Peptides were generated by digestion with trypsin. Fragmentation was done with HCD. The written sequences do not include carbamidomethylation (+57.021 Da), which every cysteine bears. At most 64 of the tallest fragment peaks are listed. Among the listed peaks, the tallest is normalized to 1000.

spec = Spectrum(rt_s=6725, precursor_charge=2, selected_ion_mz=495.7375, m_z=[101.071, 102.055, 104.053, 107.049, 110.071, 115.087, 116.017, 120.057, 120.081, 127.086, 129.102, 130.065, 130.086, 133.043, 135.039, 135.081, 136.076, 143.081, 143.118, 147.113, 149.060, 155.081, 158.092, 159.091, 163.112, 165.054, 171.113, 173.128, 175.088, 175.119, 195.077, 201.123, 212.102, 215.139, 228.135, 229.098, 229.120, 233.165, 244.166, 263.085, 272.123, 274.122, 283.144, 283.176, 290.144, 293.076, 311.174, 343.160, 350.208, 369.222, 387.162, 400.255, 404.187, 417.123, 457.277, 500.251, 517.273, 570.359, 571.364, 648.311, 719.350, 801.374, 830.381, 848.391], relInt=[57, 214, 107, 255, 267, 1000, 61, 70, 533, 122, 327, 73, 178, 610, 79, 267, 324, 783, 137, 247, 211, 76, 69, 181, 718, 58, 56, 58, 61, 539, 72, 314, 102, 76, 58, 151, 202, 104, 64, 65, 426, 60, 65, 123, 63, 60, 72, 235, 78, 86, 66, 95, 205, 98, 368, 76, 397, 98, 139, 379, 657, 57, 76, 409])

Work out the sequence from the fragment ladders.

With m/z 495.7375 and charge 2+, the precursor has a neutral mass of 989.460 Da.

Reading the y ions from the C-terminus, with water plus a proton (19.018) as the start:
y1 175.119: +156.101 = R
y2 290.144: +115.025 = D
y3 404.187: +114.043 = N
y4 517.273: +113.086 = L/I
y5 648.311: +131.038 = M
y6 719.350: +71.039 = A
y7 848.391: +129.041 = E
The whole peptide (MH+) lies 142.08 above the last y ion, matching possibly A + A

Here is the b series, read from the N-terminus and starting from a proton (1.007):
b? 143.081: +142.074 = possibly A + A
b? 272.123: +129.042 = E
b? 343.160: +71.037 = A

What the steps support is {142.074}EAMLNDR; they leave the rest open. Each L may be isoleucine.

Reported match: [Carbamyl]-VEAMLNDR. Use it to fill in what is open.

The gap of 142.074 is [Carbamyl]-V, calculated 142.074.
Calculated mass 989.460 Da; observed 989.460 Da.

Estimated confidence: firm, 99%
Assignments: y1 = 175.119, y2 = 290.144, y3 = 404.187, y4 = 517.273, y5 = 648.311, y6 = 719.350, y7 = 848.391, b1 = 143.081, b2 = 272.123, b3 = 343.160, y1-NH3 = 158.092, y3-NH3 = 387.162, y7-H2O = 830.381, a1 = 115.087, int LN = 228.135, E immonium = 102.055, M immonium = 104.053